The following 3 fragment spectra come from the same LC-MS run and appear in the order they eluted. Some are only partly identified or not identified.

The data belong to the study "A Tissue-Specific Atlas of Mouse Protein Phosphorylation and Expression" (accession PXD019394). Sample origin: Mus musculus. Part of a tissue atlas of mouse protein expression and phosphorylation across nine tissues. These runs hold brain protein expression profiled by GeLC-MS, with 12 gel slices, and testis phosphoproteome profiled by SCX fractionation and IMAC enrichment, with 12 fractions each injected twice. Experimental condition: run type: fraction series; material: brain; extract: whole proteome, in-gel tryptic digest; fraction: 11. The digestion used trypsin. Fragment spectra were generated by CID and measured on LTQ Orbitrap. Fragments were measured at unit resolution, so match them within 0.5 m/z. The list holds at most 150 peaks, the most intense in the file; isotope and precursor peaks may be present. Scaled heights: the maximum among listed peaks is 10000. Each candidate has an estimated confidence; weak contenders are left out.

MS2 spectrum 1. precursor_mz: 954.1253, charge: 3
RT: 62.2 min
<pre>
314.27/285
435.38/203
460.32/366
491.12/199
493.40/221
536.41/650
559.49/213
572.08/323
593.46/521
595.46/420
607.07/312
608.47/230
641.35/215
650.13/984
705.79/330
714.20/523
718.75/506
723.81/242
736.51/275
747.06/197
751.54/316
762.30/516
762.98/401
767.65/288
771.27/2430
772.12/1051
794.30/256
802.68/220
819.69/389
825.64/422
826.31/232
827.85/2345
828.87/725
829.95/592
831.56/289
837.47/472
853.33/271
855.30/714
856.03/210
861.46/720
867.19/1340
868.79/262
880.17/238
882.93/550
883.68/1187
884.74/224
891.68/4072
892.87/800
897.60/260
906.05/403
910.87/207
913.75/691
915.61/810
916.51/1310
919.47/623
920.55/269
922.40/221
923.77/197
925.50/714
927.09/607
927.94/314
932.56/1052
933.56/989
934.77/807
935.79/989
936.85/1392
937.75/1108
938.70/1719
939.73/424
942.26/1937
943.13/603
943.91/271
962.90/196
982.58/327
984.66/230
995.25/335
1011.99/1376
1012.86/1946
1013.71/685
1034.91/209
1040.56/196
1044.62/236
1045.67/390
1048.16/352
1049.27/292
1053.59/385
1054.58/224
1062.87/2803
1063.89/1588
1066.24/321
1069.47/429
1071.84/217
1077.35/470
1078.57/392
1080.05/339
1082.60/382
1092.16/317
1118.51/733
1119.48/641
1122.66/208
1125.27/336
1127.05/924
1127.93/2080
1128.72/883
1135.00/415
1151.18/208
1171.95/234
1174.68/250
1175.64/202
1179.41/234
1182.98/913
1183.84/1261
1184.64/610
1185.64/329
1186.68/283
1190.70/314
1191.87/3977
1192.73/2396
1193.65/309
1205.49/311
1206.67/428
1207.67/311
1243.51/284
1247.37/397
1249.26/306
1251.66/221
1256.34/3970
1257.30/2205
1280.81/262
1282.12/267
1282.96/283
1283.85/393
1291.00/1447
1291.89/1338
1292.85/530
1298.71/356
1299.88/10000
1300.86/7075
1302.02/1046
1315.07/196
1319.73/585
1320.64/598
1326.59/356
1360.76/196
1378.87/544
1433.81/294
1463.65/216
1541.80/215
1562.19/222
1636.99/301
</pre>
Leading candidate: NFSEEETLQQLNQLNSC(+57.02)HQEAVLK as its M+1 isotope 0.85
PTMs: carbamidomethylation on C17; Formula: C120H191N35O44S; Monoisotopic mass: 2858.3505 Da; Cleavages seen: 12 of 23
Matched peaks: y5 = 559.49, y11 = 1298.71, y11^2 = 650.13, y13^2 = 771.27, y14^2 = 827.85, y15^2 = 891.68, y17^2 = 1011.99, y18^2 = 1062.87, y19^2 = 1127.05, y20^2 = 1191.87, y21^2 = 1256.34, y22^2 = 1299.88, y22^3 = 867.19, b7 = 837.47, b11 = 1319.73, b16^2 = 938.70, b11+i = 1320.64

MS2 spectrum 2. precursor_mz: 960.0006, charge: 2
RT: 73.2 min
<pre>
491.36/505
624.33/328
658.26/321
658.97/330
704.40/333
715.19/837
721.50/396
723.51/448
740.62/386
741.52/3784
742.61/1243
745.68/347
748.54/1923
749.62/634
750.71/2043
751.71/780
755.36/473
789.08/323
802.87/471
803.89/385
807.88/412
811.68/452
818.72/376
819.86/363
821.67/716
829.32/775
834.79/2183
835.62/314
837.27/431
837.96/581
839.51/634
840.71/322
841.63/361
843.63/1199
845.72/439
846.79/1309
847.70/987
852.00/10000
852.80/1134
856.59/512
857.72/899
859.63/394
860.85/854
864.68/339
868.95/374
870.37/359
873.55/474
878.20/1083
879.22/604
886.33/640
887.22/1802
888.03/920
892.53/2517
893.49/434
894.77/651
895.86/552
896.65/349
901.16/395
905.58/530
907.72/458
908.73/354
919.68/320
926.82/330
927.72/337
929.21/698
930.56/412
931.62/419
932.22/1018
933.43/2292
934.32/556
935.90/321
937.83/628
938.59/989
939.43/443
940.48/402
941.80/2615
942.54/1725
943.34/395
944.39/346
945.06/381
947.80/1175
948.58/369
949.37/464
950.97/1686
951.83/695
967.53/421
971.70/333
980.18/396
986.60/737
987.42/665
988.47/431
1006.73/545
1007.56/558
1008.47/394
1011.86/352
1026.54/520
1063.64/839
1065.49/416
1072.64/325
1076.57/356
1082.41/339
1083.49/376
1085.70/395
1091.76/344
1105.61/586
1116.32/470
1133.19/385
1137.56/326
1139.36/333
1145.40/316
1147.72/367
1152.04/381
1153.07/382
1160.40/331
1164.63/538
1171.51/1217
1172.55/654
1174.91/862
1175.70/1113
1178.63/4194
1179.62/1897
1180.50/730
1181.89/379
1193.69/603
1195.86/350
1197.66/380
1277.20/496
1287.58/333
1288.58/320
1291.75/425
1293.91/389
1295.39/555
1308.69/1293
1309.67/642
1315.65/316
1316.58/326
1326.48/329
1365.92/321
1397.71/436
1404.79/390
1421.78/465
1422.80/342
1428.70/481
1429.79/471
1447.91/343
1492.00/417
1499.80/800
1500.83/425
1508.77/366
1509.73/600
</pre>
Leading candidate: no confident match

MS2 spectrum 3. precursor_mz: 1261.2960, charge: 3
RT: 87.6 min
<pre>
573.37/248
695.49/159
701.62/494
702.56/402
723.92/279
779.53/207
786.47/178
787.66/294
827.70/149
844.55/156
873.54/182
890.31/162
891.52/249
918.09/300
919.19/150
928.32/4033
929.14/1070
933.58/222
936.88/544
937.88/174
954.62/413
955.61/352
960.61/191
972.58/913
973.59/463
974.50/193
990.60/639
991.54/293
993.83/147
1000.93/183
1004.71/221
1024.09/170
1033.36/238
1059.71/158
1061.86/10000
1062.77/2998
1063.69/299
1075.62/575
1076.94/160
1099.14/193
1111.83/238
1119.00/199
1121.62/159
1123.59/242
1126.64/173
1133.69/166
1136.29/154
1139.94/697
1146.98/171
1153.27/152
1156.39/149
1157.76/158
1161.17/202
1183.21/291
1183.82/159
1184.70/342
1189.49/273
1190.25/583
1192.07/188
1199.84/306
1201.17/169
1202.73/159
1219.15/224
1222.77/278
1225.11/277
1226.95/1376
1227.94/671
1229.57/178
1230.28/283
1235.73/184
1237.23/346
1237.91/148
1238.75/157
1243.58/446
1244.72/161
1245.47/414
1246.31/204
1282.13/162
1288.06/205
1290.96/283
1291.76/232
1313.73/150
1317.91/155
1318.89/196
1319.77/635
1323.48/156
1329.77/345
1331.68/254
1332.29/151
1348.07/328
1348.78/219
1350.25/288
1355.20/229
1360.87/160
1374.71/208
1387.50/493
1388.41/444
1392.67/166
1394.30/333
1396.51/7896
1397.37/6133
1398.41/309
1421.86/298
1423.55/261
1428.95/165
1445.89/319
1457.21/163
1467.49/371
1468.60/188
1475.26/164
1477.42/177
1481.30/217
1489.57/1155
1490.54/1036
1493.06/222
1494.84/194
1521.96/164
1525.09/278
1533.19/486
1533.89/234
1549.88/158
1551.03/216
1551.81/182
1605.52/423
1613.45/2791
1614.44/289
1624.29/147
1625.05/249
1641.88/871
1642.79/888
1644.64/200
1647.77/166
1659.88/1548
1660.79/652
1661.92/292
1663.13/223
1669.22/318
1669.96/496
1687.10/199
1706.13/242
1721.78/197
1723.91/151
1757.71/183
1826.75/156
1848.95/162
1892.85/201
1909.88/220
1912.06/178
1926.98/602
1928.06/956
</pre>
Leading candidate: TLQTLC(+57.02)SWPGGQSSGVPGLPALQ(+0.98)GALEAMGDKPPGFR 0.75
Matched peaks: y5 = 573.37, y6 = 701.62, y10 = 1075.62, y14 = 1445.89, y18^2 = 928.32, y21^2 = 1061.86, y22^2 = 1111.83, y25^2 = 1226.95, y27^2 = 1319.77, y29^2 = 1396.51, y30^2 = 1489.57, y32^2 = 1613.45, b8 = 990.60, b12 = 1329.77, b16 = 1659.88, b19 = 1926.98, b8-18 = 972.58, b16-18 = 1641.88, b8+i = 991.54, b16-18+i = 1642.79, b16+i = 1660.79